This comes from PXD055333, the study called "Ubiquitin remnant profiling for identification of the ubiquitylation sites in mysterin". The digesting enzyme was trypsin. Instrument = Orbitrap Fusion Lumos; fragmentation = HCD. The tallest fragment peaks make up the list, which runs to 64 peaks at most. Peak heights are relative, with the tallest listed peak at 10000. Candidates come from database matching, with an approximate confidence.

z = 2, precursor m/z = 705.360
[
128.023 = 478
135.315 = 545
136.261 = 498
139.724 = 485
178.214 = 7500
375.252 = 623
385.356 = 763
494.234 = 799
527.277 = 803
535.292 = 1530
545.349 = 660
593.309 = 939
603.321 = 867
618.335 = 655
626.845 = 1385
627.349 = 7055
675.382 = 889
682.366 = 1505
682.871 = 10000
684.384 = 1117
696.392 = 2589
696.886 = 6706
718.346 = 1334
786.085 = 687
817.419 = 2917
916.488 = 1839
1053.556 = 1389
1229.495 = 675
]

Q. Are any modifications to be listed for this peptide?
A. Yes, modified as follows: a diglycine remnant of ubiquitin on K9.

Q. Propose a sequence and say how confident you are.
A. VEQHVVDGK[+114.0429]ER - 99%

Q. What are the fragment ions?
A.
494.234  b4
527.277  y8 2+
593.309  b5
603.321  y4
718.346  y5
817.419  y6
916.488  y7
1053.556  y8

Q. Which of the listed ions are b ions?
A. b4 and b5.

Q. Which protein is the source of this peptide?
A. RNA-splicing ligase RtcB homolog (RTCB, Q9Y3I0), residues 358 to 368.

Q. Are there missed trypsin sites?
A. No, none.

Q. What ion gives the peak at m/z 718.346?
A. The peak at m/z 718.346 is the ion y5, which here means the last 5 residues (DGKER), charge 1+.